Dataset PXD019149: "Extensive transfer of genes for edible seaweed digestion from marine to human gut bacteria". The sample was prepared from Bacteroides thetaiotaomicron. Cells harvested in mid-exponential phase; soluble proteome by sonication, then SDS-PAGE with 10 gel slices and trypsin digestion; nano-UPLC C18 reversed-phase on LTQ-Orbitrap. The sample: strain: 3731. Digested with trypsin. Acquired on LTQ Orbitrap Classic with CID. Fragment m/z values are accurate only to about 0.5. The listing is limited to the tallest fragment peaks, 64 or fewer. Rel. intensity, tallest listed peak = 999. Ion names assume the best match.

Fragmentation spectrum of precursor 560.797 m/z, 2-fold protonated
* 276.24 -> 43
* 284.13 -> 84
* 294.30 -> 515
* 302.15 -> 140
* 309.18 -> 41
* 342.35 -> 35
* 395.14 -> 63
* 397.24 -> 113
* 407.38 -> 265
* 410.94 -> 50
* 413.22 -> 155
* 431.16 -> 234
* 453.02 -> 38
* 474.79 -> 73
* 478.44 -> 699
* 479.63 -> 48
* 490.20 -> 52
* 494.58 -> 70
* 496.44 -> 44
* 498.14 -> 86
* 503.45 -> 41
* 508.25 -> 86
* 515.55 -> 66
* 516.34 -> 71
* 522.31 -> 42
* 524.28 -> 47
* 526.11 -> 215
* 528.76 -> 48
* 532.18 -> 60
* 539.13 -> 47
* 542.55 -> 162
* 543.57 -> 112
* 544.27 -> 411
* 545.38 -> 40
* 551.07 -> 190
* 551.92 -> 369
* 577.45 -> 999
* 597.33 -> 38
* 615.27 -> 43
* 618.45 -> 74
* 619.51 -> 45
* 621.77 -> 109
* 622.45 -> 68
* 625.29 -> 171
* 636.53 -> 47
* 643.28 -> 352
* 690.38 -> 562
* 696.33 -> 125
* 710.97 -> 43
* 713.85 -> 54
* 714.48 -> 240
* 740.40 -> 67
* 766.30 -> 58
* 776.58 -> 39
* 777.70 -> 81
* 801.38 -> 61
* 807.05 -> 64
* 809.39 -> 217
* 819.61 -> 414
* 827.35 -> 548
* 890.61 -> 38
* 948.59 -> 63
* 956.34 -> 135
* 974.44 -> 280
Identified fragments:
m/z 294.30: y2
m/z 407.38: y3
m/z 478.44: y4
m/z 577.45: y5
m/z 690.38: y6
m/z 819.61: y7
m/z 948.59: y8
m/z 302.15: b3
m/z 431.16: b4
m/z 544.27: b5
m/z 643.28: b6
m/z 714.48: b7
m/z 827.35: b8
m/z 974.44: b9
m/z 276.24: y2-18
m/z 284.13: b3-18
m/z 413.22: b4-18
m/z 625.29: b6-18
m/z 696.33: b7-18
m/z 809.39: b8-18
m/z 551.92: precursor-18^2
m/z 479.63: y4 iso1
m/z 545.38: b5 iso1
Sequence: N[Deamidated]GEEIVALFK (0.99)
Theoretical neutral mass: 1119.5812 Da; Matched intensity: 71%; Bond coverage: 8 of 9; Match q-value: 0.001; Protein: Response regulator (barA_2, A0A0N7I9N5); Order not shown by the fragments: N1-G2